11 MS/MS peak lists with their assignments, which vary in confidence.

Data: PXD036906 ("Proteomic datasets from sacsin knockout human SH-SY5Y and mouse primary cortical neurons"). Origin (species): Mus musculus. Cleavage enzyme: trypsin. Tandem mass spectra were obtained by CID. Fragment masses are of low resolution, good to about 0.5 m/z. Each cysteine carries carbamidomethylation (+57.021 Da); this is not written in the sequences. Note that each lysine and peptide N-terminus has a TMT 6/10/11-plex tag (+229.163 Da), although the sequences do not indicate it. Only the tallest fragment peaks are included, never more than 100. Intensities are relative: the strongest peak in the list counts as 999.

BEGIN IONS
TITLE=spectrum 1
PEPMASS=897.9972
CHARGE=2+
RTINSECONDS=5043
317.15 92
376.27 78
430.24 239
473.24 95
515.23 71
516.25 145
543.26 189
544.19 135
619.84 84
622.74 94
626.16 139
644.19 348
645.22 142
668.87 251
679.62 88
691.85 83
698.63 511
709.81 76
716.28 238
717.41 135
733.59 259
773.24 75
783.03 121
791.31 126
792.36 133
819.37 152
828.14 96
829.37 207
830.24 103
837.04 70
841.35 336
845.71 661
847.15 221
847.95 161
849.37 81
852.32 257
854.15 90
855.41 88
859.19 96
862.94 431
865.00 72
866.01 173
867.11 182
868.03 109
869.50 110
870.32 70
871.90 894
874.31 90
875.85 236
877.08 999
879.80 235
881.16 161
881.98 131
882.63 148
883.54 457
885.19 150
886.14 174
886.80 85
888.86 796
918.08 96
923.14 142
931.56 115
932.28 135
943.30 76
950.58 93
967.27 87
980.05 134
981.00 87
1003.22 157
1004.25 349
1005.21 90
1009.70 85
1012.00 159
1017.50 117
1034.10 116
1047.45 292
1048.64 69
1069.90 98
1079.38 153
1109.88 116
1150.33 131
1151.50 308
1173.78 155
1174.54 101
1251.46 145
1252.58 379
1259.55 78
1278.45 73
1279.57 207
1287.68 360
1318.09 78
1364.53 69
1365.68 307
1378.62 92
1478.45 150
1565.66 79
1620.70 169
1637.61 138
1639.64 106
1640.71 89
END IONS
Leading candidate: no peptide assigned

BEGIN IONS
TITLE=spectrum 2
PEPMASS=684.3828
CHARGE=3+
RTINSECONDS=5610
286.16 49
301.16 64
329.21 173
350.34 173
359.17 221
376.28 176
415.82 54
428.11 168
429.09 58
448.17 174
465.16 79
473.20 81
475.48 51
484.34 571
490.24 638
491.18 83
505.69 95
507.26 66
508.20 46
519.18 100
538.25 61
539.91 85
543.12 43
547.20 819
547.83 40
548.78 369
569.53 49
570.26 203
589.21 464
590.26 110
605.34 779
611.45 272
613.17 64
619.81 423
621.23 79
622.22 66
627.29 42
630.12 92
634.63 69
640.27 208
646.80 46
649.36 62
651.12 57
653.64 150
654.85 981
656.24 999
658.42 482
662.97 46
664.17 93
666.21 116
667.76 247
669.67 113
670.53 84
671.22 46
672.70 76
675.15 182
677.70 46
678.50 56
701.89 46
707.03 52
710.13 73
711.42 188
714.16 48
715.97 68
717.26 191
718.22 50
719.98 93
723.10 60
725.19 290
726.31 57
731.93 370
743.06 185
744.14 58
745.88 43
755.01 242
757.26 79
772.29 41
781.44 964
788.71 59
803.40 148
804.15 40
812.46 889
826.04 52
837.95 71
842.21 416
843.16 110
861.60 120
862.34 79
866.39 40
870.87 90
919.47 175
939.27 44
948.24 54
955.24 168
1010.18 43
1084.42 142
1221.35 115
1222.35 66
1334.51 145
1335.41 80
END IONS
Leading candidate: unidentified

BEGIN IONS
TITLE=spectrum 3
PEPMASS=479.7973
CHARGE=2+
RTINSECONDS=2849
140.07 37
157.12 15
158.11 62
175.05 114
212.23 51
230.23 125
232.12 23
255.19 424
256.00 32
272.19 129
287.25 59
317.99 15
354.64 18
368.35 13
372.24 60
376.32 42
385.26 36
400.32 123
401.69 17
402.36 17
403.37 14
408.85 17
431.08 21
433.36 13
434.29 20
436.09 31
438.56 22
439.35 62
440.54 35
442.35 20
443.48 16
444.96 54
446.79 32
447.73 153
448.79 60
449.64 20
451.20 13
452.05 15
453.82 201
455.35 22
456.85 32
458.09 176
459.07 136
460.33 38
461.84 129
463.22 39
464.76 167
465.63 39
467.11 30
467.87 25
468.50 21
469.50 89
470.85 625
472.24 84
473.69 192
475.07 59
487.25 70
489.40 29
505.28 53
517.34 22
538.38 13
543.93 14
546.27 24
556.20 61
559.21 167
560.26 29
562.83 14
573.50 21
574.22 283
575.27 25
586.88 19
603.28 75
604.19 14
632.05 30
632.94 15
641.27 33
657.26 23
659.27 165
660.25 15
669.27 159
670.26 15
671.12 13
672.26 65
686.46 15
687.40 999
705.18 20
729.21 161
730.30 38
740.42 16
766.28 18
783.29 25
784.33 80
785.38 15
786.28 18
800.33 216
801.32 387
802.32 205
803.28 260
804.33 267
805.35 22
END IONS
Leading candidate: GISSLPR, 85%; or other, 15%
Fragment ions:
ion	m/z
y1-NH3	158.11
y1	175.05
y2-NH3	255.19
y2	272.19
b1	287.25
a2	372.24
y3	385.26
b2	400.32
prec-H2O++	470.85
y4	472.24
b3	487.25
b4-H2O	556.20
y5	559.21
y5 isotope	560.26
b4	574.22
b4 isotope	575.27
b5-H2O	669.27
b5-H2O isotope	670.26
b5	687.40
b6	784.33
b6 isotope	785.38

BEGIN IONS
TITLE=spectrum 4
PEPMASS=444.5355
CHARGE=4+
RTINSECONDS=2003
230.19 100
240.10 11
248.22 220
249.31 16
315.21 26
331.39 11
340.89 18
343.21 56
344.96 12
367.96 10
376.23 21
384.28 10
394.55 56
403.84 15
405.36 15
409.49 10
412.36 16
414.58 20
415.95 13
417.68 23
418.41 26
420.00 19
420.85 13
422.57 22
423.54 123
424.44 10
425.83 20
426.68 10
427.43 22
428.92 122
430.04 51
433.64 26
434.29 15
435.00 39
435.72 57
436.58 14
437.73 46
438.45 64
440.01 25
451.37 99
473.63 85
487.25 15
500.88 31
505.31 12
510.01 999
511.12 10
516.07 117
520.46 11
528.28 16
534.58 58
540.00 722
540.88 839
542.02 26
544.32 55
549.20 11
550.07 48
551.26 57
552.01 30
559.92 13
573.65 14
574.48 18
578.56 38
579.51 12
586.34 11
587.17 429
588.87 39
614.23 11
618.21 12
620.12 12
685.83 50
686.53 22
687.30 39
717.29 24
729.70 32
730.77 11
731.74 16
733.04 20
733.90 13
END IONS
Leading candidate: not identified

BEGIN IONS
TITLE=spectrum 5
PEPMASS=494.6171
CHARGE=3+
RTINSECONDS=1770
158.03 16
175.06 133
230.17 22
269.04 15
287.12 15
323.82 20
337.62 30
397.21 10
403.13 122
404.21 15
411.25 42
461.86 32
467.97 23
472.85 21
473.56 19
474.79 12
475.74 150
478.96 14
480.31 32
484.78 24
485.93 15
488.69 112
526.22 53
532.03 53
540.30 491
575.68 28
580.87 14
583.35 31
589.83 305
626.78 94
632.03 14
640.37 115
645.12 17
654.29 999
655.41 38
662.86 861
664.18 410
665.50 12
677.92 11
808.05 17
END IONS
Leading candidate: SKFEEVER, 95%
Fragment ions:
ion	m/z
y1	175.06
b2++	337.62
y3	403.13
y3 isotope	404.21
b3++	411.25
b4++	475.74
prec-H2O+++	488.69
b5++	540.30
y7++	583.35
b6++	589.83
b7++	654.29

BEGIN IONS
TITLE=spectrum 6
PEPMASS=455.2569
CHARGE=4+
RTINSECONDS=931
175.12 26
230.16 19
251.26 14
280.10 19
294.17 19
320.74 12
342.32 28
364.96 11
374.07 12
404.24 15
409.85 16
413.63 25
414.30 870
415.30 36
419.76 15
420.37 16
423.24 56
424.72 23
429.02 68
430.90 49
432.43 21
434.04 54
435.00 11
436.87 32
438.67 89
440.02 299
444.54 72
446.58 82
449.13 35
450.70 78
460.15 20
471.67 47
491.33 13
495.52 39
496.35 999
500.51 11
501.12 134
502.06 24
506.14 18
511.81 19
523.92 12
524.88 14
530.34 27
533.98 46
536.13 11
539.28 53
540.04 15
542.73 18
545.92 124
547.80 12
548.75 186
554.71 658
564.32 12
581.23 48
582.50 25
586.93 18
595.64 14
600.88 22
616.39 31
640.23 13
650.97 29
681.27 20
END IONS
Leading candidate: KCEDVARPTQR, 98%
Fragment ions:
ion	m/z
y1	175.12
y7++	414.30
b3++	438.67
b7+++	440.02
b4++	496.35
y4	501.12
y4 isotope	502.06
b5++	545.92
b10+++	548.75
y10++	616.39

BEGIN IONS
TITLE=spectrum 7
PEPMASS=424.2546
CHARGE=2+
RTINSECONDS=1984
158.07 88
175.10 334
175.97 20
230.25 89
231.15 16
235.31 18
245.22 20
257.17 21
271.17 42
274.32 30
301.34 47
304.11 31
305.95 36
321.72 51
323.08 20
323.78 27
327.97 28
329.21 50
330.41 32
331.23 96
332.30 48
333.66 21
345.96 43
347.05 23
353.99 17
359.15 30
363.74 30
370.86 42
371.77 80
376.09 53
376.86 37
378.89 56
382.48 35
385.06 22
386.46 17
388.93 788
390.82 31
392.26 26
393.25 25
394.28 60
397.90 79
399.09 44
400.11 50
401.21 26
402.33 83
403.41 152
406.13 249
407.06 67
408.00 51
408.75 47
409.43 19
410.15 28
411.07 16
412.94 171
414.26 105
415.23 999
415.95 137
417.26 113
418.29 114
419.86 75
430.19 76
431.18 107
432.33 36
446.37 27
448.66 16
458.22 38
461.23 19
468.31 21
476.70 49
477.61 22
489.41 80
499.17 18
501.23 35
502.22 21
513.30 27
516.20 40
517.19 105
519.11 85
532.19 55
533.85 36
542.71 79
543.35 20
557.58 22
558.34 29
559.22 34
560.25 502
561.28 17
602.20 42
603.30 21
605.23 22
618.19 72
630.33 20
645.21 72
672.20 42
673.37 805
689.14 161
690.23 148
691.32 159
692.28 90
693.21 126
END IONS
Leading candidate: unidentified

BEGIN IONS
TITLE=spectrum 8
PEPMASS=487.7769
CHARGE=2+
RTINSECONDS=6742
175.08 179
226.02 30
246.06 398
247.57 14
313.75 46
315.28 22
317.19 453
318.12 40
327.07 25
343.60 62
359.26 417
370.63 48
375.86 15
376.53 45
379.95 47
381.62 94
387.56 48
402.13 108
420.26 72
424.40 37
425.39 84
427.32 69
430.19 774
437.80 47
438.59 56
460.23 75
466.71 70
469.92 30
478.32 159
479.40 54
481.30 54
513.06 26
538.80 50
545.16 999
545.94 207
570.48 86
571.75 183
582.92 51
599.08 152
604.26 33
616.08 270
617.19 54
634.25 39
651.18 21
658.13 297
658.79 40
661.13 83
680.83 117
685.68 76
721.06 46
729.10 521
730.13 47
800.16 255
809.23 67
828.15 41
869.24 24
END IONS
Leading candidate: unassigned

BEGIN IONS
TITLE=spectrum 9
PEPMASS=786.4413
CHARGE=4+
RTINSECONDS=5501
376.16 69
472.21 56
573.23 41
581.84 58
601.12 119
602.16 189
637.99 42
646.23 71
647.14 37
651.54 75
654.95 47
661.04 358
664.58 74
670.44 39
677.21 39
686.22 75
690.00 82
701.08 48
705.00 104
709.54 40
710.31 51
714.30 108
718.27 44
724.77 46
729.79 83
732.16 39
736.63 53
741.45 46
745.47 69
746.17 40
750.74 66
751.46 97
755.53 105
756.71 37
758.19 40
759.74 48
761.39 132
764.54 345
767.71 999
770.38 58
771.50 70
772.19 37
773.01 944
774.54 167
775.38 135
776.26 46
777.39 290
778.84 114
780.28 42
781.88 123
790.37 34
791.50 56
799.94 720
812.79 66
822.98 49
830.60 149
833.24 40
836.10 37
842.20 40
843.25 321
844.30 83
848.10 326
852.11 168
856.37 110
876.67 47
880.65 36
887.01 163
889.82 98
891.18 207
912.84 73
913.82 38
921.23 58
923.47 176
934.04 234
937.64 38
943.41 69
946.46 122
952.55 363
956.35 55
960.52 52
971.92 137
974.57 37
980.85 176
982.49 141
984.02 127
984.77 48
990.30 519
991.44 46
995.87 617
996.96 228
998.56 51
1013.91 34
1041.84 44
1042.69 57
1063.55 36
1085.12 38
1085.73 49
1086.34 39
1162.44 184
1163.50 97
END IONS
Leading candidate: LEELELSGNRLDLIRPGSFQGLTSLR, 98%
Fragment ions:
ion	m/z
b2	472.21
a3	573.23
b3	601.12
y6	646.23
y6 isotope	647.14
b15+++	661.04
b4	714.30
y20+++	729.79
y21+++	767.71
y14++	773.01
y7	774.54
prec-H2O++++	781.88
b12++	799.94
y15++	830.60
b5	843.25
b5 isotope	844.30
b21+++	852.11
b13++	856.37
y16++	887.01
b22+++	889.82
y24+++	891.18
b24+++	952.55
b25+++	990.30
y11	1162.44
y11 isotope	1163.50

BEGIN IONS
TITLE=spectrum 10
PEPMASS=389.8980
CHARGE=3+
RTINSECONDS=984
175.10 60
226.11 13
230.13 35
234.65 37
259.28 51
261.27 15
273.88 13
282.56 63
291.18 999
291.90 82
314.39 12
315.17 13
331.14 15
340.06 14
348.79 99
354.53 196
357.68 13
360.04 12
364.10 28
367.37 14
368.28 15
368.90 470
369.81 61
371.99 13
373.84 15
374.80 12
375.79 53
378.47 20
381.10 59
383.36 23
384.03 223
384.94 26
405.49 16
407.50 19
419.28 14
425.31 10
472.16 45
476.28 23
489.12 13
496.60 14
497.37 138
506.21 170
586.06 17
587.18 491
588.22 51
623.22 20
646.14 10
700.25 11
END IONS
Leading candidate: LEDLHRR, 85%; or other, 15%
Fragment ions:
ion	m/z
y1	175.10
y3++	234.65
y4++	291.18
y5++	348.79
prec-H2O+++	384.03
b2	472.16
b6++	497.37
b3	587.18
b3 isotope	588.22

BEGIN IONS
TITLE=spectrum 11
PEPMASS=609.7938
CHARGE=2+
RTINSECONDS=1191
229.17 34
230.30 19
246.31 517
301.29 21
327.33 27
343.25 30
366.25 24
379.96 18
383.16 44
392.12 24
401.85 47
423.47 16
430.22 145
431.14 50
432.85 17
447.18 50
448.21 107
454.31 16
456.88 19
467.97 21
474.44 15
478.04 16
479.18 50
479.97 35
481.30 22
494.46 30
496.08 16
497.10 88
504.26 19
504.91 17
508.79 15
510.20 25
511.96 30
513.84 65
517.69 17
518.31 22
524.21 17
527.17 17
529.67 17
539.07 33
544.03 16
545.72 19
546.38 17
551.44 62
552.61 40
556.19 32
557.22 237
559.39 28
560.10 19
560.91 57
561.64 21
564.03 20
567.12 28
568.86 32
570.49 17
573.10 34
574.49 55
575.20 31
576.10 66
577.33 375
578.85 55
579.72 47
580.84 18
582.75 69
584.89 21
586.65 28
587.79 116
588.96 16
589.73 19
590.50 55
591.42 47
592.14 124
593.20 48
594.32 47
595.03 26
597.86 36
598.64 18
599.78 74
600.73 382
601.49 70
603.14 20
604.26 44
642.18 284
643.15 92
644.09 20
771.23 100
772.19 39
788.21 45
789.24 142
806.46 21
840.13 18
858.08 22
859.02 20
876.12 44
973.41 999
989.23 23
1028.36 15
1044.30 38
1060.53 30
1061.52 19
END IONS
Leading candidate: unassigned